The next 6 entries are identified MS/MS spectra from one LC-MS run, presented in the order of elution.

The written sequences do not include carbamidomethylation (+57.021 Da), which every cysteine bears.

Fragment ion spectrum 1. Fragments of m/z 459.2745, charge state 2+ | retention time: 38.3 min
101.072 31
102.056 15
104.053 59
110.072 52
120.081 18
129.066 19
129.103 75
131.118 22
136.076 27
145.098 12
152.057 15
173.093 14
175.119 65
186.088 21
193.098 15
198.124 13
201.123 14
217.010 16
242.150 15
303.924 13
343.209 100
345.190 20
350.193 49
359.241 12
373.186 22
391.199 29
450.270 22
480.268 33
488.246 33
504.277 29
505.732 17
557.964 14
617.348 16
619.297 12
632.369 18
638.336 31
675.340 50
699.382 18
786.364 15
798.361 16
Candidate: TALDKTLR
Match probability: 90%
Close rivals: none found
Assigned peaks:
a2: 145.098
b2: 173.093
y1: 175.119
precursor-H2O++: 450.270
y5: 632.369
Probably co-isolated: KFDPMGQQTCSAHPAR, 4+, precursor 458.46. Ions: y3 343.209, b3 391.199, y4 480.268, y6 638.336

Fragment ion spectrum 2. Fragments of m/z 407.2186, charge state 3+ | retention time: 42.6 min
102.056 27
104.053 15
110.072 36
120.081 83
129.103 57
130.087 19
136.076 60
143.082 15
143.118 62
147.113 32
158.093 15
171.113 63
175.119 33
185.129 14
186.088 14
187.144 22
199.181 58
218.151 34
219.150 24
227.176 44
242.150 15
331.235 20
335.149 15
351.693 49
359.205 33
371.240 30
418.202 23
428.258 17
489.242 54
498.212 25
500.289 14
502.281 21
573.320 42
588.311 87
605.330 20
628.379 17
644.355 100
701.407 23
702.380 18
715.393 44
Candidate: LRETEEMLAK
Match probability: 90%
Close rivals: none found
Assigned peaks:
imm E: 102.056
imm M: 104.053
y1-H2O: 129.103
y1-NH3: 130.087
y1: 147.113
y2: 218.151
y3: 331.235
a3: 371.240
b4: 500.289

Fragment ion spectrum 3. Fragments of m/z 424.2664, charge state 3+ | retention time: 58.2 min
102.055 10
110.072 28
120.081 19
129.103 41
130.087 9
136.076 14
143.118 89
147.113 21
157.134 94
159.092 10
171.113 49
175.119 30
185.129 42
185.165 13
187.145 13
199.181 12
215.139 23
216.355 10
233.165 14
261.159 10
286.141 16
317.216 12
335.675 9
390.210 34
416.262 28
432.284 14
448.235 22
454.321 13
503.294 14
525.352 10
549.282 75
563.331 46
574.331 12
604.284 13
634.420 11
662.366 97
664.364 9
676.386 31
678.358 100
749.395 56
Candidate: RIIAANSITLAK
Match probability: 90%
Close rivals: none found
Assigned peaks:
y1-H2O: 129.103
y1-NH3: 130.087
y1: 147.113
y4: 432.284
b4: 454.321
b5: 525.352

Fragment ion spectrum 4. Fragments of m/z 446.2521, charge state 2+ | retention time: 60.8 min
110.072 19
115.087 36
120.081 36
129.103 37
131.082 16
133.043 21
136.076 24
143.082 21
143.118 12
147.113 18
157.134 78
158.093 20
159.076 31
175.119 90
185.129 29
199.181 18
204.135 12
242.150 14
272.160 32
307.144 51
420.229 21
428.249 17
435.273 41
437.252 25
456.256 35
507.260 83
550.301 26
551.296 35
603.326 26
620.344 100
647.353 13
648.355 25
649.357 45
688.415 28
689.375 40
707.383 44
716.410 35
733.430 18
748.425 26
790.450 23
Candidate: TGIISLCK
Match probability: 99%
Close rivals: none found
Assigned peaks:
y1-H2O: 129.103
a2: 131.082
imm C(cam): 133.043
y1: 147.113
b2: 159.076
b3: 272.160
y2: 307.144
y3: 420.229
precursor-H2O++: 437.252
y4: 507.260
y5: 620.344
y6: 733.430
y7: 790.450

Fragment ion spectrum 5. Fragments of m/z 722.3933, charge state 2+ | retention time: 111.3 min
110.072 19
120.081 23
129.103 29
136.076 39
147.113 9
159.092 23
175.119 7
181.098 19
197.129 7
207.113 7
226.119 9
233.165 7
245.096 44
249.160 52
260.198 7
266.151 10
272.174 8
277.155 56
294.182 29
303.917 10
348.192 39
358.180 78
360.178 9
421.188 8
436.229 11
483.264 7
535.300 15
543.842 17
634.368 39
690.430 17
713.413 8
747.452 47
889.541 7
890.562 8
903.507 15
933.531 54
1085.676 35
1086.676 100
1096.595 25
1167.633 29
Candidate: LYAYWIVVNFR
Match probability: 99%
Close rivals: none found
Assigned peaks:
imm F: 120.081
imm Y: 136.076
imm W: 159.092
y1: 175.119
a2: 249.160
b2: 277.155
b3: 348.192
int. AYW: 421.188
y3: 436.229
y4: 535.300
y5: 634.368
y6: 747.452
y7: 933.531
y8: 1096.595
y9: 1167.633

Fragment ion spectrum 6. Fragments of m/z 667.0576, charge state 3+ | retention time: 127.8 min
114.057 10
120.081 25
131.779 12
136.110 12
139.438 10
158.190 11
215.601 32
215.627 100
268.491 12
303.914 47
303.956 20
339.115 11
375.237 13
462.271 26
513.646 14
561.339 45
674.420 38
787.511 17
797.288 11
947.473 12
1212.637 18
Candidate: ELLSRLEELELLVSSLR
Match probability: 90%
Close rivals: none found
Assigned peaks:
y3: 375.237
y4: 462.271
y5: 561.339
y6: 674.420
y7: 787.511
b10: 1212.637

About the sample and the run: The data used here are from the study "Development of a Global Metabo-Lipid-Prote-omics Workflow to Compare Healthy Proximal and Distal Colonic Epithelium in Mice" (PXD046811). Sample from Mus musculus. Sample conditions: genotype: wild type; health: healthy. Digestion was done with trypsin. Instrument and fragmentation method: Q Exactive HF-X, HCD.